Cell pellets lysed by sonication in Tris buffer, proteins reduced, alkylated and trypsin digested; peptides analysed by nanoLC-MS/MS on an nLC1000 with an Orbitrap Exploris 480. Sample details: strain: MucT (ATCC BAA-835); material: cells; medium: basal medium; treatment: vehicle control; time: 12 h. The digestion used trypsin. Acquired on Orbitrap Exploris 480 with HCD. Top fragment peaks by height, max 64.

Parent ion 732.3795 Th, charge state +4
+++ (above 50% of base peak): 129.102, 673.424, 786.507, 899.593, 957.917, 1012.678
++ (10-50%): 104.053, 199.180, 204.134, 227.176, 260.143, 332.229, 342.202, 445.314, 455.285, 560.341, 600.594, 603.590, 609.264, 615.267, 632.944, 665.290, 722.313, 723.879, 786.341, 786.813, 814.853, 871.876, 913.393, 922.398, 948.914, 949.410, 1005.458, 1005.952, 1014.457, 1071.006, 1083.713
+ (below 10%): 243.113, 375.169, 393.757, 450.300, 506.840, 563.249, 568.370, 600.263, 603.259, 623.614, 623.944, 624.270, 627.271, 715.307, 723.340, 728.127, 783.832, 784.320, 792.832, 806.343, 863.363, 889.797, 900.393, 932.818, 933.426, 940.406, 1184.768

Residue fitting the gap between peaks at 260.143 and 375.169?
Gap 115.026: aspartate (D), residue mass 115.027.

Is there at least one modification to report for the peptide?
Nope.

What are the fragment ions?
104.053 Imm-M | 129.102 y1-H2O | 199.180 int. LI-CO | 204.134 y2 | 227.176 int. LI | 260.143 b2 | 332.229 y3 | 342.202 int. LID | 375.169 b3 | 393.757 y7(2+) | 445.314 y4 | 450.300 y8(2+) | 455.285 int. ILID | 506.840 y9(2+) | 560.341 y5 | 563.249 b5 | 615.267 b18(3+) | 665.290 b13(2+) | 673.424 y6 | 722.313 b14(2+) | 728.127 precursor-NH3(4+) | 786.341 b15(2+) | 786.507 y7 | 806.343 b16-NH3(2+) | 814.853 b16(2+) | 863.363 b17-NH3(2+) | 871.876 b17(2+) | 889.797 y26(3+) | 899.593 y8 | 913.393 b18-H2O(2+) | 922.398 b18(2+) | 948.914 b19-H2O(2+) | 949.410 b19-NH3(2+) | 957.917 b19(2+) | 1005.458 b20-H2O(2+) | 1005.952 b20-NH3(2+) | 1012.678 y9 | 1014.457 b20(2+) | 1071.006 b21(2+) | 1083.713 y10 | 1184.768 y11

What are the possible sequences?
{"MKDTSPSADHSTANQGNTALILIDLKGK": 0.99}

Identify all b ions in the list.
b2, b3, b5, b13, b14, b15, b16, b17, b18, b19, b20 and b21.

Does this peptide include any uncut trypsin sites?
2, after K2 and K26.

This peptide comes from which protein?
Rad50/SbcC-type AAA domain-containing protein (Amuc_0328, B2UMW2), residues 253 to 280.

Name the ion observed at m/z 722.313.
Assignment for m/z 722.313: b14(2+), i.e. the first 14 residues (MKDTSPSADHSTAN), charge 2+.